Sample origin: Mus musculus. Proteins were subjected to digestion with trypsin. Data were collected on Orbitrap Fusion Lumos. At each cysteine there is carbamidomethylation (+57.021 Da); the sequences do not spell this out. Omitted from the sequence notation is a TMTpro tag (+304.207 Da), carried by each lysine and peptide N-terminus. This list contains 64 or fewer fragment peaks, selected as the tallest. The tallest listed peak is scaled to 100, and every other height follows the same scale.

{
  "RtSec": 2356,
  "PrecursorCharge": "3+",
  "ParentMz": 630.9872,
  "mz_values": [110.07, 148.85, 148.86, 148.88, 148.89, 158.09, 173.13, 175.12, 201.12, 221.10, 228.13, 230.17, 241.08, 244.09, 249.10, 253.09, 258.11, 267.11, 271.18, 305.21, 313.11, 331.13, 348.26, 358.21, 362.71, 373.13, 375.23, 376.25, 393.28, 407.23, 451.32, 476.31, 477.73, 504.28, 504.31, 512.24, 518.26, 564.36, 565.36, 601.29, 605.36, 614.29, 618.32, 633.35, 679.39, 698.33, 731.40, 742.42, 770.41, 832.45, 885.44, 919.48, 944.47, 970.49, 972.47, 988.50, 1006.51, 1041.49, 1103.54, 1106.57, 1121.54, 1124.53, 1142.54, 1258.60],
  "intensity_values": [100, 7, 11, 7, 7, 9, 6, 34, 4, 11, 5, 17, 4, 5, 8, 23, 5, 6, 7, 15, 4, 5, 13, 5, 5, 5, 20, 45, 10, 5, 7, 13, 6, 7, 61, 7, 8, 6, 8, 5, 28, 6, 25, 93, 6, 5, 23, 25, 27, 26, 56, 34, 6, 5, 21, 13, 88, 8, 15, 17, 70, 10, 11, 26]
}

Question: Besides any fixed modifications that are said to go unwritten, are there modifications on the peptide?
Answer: None.

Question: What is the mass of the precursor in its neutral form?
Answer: Evaluating 3 × (m/z − 1.00728) gives 1889.940 Da.

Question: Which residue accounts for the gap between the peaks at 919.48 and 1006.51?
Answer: The residue matching the gap of 87.03 is serine (S), residue mass 87.03.

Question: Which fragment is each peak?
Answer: y1+ +R 175.12, y3+ +SI 375.23, y4+ +E 504.28, y5+ +N 618.32, y6+ +L 731.40, y7+ +T 832.45, y8+ +S 919.48, y9+ +S 1006.51, y10+ +D 1121.54, y11+ +H 1258.60, b1+ +A 376.25, b2+ +Q 504.31, b3+ +E 633.35, b4+ +H 770.41, b5+ +D 885.44, b6+ +S 972.47, y1-NH3+ 158.09, y2-NH3+ 271.18, y3-NH3+ 358.21, y5-NH3+ 601.29, y9-H2O+ 988.50, y10-H2O+ 1103.54, b6-H2O++ 477.73, b7-H2O+ 1041.49, b8-H2O+ 1142.54, a1+ 348.26, a2+ 476.31, a3+ 605.36, a4+ 742.42, a6+ 944.47, SI-CO internal 173.13, SI internal 201.12, LN internal 228.13, NE internal 244.09, EH-H2O internal 249.10, HD internal 253.09, QE internal 258.11, EH internal 267.11, NES-H2O internal 313.11, NES internal 331.13, H immonium 110.07, whole tag 305.21

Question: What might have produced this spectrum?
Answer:
#1 AQEHDSSTLNESIR: 99%

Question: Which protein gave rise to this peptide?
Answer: Protein YIPF6 (Yipf6, Q8BR70), residues 46 to 59.

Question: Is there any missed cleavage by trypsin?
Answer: None.